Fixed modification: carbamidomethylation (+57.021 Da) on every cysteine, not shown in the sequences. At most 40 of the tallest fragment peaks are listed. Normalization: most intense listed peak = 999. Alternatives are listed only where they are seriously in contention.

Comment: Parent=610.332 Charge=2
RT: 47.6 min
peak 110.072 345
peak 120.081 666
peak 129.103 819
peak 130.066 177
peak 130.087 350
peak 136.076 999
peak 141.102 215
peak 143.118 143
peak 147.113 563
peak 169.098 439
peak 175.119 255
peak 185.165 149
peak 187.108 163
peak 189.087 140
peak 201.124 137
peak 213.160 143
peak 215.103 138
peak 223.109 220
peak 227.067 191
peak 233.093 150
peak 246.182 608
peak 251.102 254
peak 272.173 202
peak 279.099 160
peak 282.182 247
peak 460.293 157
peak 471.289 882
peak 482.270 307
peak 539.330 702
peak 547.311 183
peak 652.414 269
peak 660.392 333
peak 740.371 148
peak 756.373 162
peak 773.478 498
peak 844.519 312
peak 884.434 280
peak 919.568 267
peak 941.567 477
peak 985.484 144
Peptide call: YDPALITAEVK
Certainty: very strong
Formula: C56H90N12O18; Bond coverage: 7 of 10; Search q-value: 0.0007; Protein match: Microsomal triglyceride transfer protein large subunit (mttp, A0A0R4IVV0); Location: 509-519; Species: Danio rerio; Order not shown by the fragments: Y1-D2, T7-E9
Ions assigned: 136.076 -> imm. Y, 471.289 -> y9++, 129.103 -> y1-H2O, 246.182 -> y2, 147.113 -> y1, 773.478 -> y7, 941.567 -> y9, 169.098 -> int PA, 130.087 -> y1-NH3, 660.392 -> y6, 844.519 -> y8, 251.102 -> a2, 282.182 -> int PAL, 141.102 -> int PA-CO, 547.311 -> y5, 279.099 -> b2

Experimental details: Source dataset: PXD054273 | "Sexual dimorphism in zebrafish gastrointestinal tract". Sample organism: Danio rerio. Conditions of this sample: material: gastrointestinal tract. Protein cleavage by trypsin. Fragmentation: HCD; instrument: Q Exactive HF.